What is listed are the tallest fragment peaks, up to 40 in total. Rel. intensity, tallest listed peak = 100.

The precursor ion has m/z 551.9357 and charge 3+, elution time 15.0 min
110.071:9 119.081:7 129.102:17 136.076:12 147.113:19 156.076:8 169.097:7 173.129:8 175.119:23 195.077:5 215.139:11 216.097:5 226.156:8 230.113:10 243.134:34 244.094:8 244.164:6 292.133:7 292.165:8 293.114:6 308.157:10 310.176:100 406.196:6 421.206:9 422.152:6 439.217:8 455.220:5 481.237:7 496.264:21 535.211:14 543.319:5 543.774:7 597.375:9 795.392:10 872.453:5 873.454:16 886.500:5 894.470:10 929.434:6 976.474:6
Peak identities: 147.113 (y1); 129.102 (y1-H2O); 597.375 (y6); 226.156 (y2-H2O); 244.094 (b2); 244.164 (y2); 216.097 (a2)
Interpretation: NEEPSEEELGAPKPK, probability 0.90
Mods: none
Chemical formula: C70H112N18O28
Monoisotopic mass: 1652.7893 Da
Matched intensity: 15%
Backbone bonds with an ion: 4 of 14
Species: Bos taurus
Observed mass: 1652.785 Da
Order taken from the database: N1-E2, E3-L9, G10-K13

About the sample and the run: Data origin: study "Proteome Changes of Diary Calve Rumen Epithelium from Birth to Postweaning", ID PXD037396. Taxonomy: Bos taurus. Sample details: strain: Holstein; material: rumen epithelium. Proteins were proteolysed with trypsin. Measured on Q Exactive HF (HCD).